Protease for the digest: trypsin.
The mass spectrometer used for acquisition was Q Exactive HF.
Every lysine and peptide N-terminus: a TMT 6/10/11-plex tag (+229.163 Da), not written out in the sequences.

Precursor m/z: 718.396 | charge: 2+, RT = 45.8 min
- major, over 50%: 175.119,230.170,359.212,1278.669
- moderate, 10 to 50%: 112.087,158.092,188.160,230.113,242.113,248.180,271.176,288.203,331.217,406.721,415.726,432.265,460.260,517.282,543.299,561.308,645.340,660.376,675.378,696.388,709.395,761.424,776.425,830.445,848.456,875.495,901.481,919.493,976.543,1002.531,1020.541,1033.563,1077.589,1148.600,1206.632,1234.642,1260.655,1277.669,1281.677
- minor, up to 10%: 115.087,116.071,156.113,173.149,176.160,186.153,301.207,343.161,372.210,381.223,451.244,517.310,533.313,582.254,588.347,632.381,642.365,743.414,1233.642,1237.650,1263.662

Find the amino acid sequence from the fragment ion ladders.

Precursor: m/z 718.396; charge: 2+; neutral mass: 1434.777 Da.

y series from the C-terminal end, starting value H2O + H+ (19.018):
y1 175.119: +156.101 = R
y2 288.203: +113.084 = L/I
y4 517.310: +229.107 = possibly Q + T (order not shown)
y5 588.347: +71.037 = A
y6 675.378: +87.031 = S
y7 776.425: +101.047 = T
y8 875.495: +99.070 = V
y9 976.543: +101.048 = T
y10 1077.589: +101.046 = T
Intact peptide (MH+) less the final y ion: 358.20 = E with the terminal +229.16

The b-ion series, read from the N-terminus, with a start of 1.007 (one proton):
b1 359.212: +358.205 = E with the terminal +229.16
b2 460.260: +101.048 = T
b3 561.308: +101.048 = T
b4 660.376: +99.068 = V
b5 761.424: +101.048 = T
b6 848.456: +87.032 = S
b7 919.493: +71.037 = A
b8 1020.541: +101.048 = T
b9 1148.600: +128.059 = Q
Interval from the last b ion to the full peptide (MH+ less H2O): 269.17 = possibly L/I + R (order not shown)

Match: ETTVTSATQIR, calculated mass 1434.788 Da. These steps cannot tell L from I.

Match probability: 99%
Marked peaks:
- 230.170: cleaved tag
- 175.119: y1
- 359.212: b1
- 1077.589: y10
- 561.308: b3
- 660.376: b4
- 331.217: a1
- 761.424: b5
- 776.425: y7
- 976.543: y9
- 158.092: y1-NH3
- 709.395: precursor-H2O^2+
- 848.456: b6
- 830.445: b6-H2O
- 460.260: b2
- 271.176: y2-NH3
- 875.495: y8
- 919.493: b7
- 1020.541: b8
- 675.378: y6
- 901.481: b7-H2O
- 230.113: int. TQ
- 1002.531: b8-H2O
- 112.087: imm(R-NH3)
- 1148.600: b9
- 432.265: a2
- 288.203: y2
- 543.299: b3-H2O
- 743.414: b5-H2O
- 588.347: y5
- 632.381: a4
- 642.365: b4-H2O
- 533.313: a3
- 517.310: y4